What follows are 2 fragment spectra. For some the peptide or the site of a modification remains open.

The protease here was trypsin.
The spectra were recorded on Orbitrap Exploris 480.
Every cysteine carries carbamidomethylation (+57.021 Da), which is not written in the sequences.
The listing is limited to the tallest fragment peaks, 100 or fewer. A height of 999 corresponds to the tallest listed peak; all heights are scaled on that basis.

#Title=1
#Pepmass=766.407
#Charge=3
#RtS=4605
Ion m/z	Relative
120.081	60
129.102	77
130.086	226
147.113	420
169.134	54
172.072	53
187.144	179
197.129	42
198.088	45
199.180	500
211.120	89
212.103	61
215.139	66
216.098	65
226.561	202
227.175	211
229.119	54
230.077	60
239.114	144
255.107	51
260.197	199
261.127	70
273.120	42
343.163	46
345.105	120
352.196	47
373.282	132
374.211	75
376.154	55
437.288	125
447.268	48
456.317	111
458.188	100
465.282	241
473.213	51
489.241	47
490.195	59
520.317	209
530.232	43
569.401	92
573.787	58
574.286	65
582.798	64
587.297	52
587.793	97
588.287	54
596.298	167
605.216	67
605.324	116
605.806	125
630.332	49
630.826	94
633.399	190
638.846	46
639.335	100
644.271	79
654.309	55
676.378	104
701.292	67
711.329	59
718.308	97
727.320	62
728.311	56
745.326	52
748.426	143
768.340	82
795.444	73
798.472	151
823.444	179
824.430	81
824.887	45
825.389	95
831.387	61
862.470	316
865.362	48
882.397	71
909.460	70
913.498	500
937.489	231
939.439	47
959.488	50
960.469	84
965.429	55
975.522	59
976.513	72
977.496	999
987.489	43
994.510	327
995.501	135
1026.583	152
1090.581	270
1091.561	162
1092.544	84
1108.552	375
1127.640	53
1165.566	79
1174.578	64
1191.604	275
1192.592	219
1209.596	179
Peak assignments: y1-H2O = 129.10; y1-NH3 = 130.09; y1 = 147.11; a2 = 187.14; b2-H2O = 197.13; b2 = 215.14; b3 = 352.20; b9-H2O 2+ = 573.79; b9-NH3 2+ = 574.29; b9 2+ = 582.80; y7 = 862.47
Ranking:
* ITHRIHW(+3.99)ESASLLRSEETK (prob. 35%)

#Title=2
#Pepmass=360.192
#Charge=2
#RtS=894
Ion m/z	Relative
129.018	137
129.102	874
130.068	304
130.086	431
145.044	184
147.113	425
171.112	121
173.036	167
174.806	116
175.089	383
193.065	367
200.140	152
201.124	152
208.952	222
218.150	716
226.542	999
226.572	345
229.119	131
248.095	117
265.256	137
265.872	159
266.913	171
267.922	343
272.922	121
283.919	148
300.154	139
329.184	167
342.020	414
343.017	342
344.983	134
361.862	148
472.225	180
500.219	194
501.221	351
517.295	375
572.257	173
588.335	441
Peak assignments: y1-H2O = 129.10; y1-NH3 = 130.09; y1 = 147.11; b2 = 200.14; y2-NH3 = 201.12; y2 = 218.15; b3 = 329.18; b5 = 501.22; b6 = 572.26
Ranking:
* KAEGDAK with an M+1 precursor (prob. 90%)